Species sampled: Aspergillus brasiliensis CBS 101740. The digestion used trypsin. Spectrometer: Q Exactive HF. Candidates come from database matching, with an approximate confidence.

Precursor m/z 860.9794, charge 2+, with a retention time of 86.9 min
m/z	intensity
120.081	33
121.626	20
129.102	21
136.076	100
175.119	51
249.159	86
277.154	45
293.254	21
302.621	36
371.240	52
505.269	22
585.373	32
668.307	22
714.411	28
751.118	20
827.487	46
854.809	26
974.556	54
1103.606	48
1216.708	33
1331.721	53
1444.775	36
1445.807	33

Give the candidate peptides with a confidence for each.
1. IYIDLEFLETLPVR | 99%

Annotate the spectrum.
immonium F 120.081; immonium Y 136.076; y1+ 175.119; a2+ 249.159; b2+ 277.154; y3+ 371.240; b4+ 505.269; y5+ 585.373; y6+ 714.411; y7+ 827.487; y8+ 974.556; y9+ 1103.606; y10+ 1216.708; y11+ 1331.721